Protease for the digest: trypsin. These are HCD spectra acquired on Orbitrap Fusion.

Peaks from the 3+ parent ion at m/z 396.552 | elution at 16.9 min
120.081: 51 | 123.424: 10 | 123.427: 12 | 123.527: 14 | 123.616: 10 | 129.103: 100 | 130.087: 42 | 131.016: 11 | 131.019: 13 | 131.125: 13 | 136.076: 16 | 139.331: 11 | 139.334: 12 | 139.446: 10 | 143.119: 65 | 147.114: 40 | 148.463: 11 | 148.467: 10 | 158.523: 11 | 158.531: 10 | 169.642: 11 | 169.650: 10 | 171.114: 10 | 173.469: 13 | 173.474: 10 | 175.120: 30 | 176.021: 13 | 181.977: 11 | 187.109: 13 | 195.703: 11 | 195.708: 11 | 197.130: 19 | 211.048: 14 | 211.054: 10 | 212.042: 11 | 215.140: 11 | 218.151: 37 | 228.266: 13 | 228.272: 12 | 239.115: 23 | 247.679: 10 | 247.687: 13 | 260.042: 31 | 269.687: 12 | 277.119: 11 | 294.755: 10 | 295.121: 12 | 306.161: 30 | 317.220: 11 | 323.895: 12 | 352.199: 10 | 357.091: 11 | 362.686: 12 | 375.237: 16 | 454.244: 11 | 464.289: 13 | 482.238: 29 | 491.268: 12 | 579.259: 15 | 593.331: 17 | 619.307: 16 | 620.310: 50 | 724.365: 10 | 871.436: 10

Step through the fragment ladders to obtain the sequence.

Precursor record: m/z 396.552 | charge 3+ | neutral mass 1186.634 Da.

y ions, from the C-terminus, starting at water plus a proton (19.018):
y1 147.114: +128.096 = K
y2 218.151: +71.037 = A
y3 317.220: +99.069 = V
y4 464.289: +147.069 = F
y5 593.331: +129.042 = E
Remainder from the last y ion to MH+: 594.31 = a gap, left open

Reading from the N-terminal end, the b series starts at a proton (1.007):
b? 482.238: +481.231 = a gap, left open
b? 724.365: +242.127 = a gap, perhaps E + L/I, or K + N
b? 871.436: +147.071 = F
Final b -> MH+ less water: 298.19 = a gap, left open

Between the cleavages of b 482.238 and y 593.331, by the precursor mass: 113.08 = L/I

What the steps support is {481.231}LEFVAK; they leave the rest open. L stands for leucine or isoleucine, which have the same mass.

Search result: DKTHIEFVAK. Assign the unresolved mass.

481.231: DKTH, 481.228 by calculation
The peptide's calculated mass is 1186.635 Da.

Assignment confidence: almost certain, 99%
Assignments: immonium F (120.081), y1-H2O (129.103), y1-NH3 (130.087), y1 (147.114), y2 (218.151), y3 (317.220), int THI (352.199), b6 2+ (362.686), a4 (454.244), y4 (464.289), b4 (482.238), y5 (593.331), b6 (724.365), b7 (871.436)